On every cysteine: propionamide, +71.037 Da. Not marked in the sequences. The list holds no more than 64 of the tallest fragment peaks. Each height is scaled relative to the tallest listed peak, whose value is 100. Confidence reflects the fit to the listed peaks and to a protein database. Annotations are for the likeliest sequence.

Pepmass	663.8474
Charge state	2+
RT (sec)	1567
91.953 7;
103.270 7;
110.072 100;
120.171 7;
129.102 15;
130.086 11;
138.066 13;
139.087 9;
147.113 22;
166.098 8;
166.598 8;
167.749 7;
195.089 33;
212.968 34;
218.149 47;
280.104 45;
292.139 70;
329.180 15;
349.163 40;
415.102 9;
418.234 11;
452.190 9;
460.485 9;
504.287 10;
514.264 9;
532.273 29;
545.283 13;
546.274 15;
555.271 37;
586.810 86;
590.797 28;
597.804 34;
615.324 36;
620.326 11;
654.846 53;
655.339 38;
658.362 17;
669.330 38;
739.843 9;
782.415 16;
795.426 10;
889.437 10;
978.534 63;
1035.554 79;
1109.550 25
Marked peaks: 147.113 = y1 | 218.149 = y2 | 418.234 = y4 | 532.273 = y5 | 669.330 = y6 | 782.415 = y7 | 978.534 = y9 | 1035.554 = y10 | 586.810 = y11 2+ | 615.324 = y12 2+ | 292.139 = b3 | 349.163 = b4 | 545.283 = b6 | 658.362 = b7 | 795.426 = b8 | 1109.550 = b11 | 555.271 = b11 2+ | 590.797 = b12 2+ | 129.102 = y1-H2O | 130.086 = y1-NH3 | 329.180 = y3-H2O | 514.264 = y5-H2O | 546.274 = b11-H2O 2+ | 654.846 = precursor-H2O 2+ | 655.339 = precursor-NH3 2+ | 195.089 = internal GH | 452.190 = internal HNAE | 110.072 = immonium H
Ranked matches: {"PGHGPVIHNAEAK": "very strong"}
Precursor mass error: -2.9 ppm | Share of listed intensity explained: 80% | Bond coverage: 10 of 12 | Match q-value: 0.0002 | Taxon: Bos taurus | Precursor neutral mass: 1325.680 Da | Order not shown by the fragments: P5-V6, A10-E11

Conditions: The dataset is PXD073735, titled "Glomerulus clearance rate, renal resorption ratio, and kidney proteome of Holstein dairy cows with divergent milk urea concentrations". The biological source of the sample is Bos taurus. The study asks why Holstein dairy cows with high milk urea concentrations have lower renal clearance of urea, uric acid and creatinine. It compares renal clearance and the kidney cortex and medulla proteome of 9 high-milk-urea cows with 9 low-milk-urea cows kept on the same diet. Conditions of this sample: strain: German Holstein; material: kidney cortex and medulla; medium: total mixed ration, 15% crude protein. Digestion protease: trypsin. The data come from Q Exactive HF.